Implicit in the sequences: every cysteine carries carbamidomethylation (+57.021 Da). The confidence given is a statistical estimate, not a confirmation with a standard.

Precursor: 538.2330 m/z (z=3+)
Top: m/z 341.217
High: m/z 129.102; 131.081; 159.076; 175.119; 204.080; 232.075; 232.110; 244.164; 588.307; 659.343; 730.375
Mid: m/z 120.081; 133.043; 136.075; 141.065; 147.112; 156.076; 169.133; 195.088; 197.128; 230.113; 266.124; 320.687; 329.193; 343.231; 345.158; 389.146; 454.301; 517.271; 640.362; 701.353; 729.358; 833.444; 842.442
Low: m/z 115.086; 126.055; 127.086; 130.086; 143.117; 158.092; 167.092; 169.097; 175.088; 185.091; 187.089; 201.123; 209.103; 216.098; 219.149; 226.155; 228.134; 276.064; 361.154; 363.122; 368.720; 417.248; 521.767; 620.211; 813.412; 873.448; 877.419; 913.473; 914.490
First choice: SAAMCSQM[Oxidation]AAANLDR
Confidence: confident
PTMs: oxidation on M8; Explained intensity: 29%; Bonds covered: 9 of 14; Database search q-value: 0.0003; Protein match: Uncharacterized protein (PANT1444_LOCUS19374, A0A7S0NE89); Taxon: Phaeocystis antarctica; Neutral mass: 1611.677 Da; Stretches of unproven order: S1-A2, C5-Q7, N12-D14
Fragment ions:
175.119 y1
159.076 b2
659.343 y6
131.081 a2
588.307 y5
730.375 y7
133.043 imm C(cam)
230.113 b3
517.271 y4
141.065 b2-H2O
158.092 y1-NH3
361.154 b4
877.419 y8
Apparently also in the isolation window: CAICDIPPK (2+), giving y1 147.112, b2 232.075, y2 244.164, y3 341.217, b3 345.158, y4 454.301, b5 620.211, y6 729.358, y7 842.442, y8 913.473

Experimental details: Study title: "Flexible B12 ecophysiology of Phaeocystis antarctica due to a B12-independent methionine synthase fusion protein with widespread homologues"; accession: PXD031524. Species sampled: Phaeocystis antarctica. Protease used: trypsin. Spectra from Q Exactive.